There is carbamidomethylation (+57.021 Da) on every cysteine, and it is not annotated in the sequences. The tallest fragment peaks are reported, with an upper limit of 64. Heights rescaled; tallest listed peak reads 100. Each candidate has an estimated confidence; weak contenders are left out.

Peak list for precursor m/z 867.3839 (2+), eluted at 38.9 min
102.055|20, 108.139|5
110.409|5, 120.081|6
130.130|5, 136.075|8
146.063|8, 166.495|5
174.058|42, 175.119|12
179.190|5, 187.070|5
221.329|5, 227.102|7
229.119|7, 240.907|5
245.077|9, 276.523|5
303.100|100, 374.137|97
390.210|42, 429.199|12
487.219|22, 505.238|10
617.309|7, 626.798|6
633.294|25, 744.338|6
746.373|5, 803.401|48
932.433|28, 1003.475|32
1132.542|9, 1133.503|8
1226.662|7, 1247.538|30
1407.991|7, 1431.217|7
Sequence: (ac)-MEALDEAEGLQDSQR
Estimated probability: 99%
Molecular formula: C69H112N20O30S | Calculated mass: 1732.7574 Da | Error: -2.4 ppm | Protein's organism: Homo sapiens | Precursor neutral mass: 1732.753 Da
Peak assignments:
immonium E 102.055
a1 146.063
b1 174.058
y1 175.119
int EG 187.070
int LD 229.119
int DE 245.077
b2 303.100
b3 374.137
y3 390.210
int EALD 429.199
b4 487.219
y4 505.238
y5 633.294
y6 746.373
y7 803.401
y8 932.433
y9 1003.475
y10 1132.542
y11 1247.538

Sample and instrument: The sample was obtained from Homo sapiens. Conditions of this sample: run type: fraction series; material: post-mortem brain tissue; clinical group: dementia; fraction: ERLIC fraction 20. Peptides were fragmented with HCD.